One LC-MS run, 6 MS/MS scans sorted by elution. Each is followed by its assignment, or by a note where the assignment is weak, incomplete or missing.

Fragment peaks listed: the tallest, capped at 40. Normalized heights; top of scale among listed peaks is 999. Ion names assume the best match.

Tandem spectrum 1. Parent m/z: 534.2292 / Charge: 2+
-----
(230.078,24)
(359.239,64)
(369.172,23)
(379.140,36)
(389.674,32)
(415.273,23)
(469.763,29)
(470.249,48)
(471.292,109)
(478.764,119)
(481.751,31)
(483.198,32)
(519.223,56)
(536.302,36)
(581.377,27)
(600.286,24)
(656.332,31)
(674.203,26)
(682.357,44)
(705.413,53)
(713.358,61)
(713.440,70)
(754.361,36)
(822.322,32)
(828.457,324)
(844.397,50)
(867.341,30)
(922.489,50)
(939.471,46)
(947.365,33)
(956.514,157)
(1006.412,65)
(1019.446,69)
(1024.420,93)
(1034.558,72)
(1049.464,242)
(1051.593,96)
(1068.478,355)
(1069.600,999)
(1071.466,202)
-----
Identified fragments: nothing assigned
Interpretation: no confident match

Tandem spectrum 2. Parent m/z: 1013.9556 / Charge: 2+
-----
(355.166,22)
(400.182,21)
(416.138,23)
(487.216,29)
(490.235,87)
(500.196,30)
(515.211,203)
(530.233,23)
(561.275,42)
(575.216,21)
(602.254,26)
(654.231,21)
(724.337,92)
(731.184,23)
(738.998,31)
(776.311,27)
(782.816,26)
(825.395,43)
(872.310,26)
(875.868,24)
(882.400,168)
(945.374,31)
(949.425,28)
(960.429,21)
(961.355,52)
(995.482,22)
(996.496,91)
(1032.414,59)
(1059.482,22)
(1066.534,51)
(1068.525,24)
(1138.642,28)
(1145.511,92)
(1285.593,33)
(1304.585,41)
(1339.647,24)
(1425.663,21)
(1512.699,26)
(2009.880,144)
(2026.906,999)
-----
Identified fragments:
m/z 400.182: b4
m/z 487.216: a5
m/z 490.235: y5
m/z 515.211: b5
m/z 1512.699: y13
Interpretation: NIGDDMLEYHSVYNSGGR
Certainty: tentative, 45%
Could also be: none found

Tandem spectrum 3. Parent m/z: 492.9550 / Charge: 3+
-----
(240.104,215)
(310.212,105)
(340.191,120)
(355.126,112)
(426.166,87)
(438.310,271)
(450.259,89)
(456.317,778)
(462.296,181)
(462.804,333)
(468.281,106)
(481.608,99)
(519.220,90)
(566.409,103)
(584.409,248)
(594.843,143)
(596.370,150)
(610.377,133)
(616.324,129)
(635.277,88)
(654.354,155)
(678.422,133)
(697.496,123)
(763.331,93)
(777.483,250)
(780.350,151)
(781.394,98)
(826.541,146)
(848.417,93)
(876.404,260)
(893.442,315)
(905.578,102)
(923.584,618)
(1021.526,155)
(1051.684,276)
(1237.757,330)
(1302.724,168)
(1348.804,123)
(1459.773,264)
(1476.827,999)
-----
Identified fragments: nothing assigned
Interpretation: no reliable match

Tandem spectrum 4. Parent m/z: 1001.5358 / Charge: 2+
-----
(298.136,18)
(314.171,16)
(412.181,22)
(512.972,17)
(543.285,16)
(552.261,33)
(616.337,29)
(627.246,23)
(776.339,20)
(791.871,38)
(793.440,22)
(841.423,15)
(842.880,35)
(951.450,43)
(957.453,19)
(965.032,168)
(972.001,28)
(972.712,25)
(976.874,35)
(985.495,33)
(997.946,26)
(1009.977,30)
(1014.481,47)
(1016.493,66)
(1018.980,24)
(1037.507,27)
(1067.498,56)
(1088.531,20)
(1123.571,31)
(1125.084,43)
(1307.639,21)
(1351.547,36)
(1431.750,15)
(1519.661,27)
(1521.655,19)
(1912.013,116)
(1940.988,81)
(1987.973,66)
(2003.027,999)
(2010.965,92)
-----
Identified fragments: nothing assigned
Interpretation: not identified

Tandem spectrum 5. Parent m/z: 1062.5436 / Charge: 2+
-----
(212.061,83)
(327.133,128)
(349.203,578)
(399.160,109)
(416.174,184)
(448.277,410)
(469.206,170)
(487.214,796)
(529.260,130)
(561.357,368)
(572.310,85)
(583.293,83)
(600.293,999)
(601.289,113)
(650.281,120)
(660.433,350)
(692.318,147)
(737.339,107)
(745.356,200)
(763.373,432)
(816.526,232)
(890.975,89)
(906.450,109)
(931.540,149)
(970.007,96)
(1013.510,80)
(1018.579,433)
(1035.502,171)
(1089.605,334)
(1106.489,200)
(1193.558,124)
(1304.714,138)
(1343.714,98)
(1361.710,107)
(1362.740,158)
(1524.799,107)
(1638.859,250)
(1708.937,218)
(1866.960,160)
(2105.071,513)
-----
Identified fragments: nothing assigned
Interpretation: no reliable match

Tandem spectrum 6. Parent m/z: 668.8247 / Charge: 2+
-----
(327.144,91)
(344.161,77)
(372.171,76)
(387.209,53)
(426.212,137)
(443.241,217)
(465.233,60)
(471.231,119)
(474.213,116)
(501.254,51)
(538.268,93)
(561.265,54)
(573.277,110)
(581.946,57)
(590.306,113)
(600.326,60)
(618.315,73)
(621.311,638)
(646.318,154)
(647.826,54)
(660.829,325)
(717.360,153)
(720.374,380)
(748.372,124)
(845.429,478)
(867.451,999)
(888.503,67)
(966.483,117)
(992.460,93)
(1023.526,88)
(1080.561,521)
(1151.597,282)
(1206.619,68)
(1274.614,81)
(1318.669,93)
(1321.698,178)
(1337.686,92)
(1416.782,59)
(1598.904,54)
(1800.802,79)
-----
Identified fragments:
m/z 327.144: b3-H2O
m/z 474.213: b4-H2O
m/z 538.268: y10-H2O++
m/z 573.277: y5-NH3
m/z 590.306: y5
m/z 748.372: y7
m/z 845.429: y8
Interpretation: WGTFPSASAAWR
Certainty: good, 90%
Could also be: none found
Molecular formula: C63H85N17O16; Precursor error: -0.9 ppm; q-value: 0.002; Residues the ladder does not order: W1-F4, S6-A7, S8-R12
Probably mixed in: WAGGVFVGQNFR (2+, m/z 669.34): y5 621.311, y6 720.374, y7 867.451, y10 1080.561, y11 1151.597

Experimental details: Species: Flavobacterium johnsoniae. Digestion protease: trypsin. Spectra were acquired on timsTOF Pro.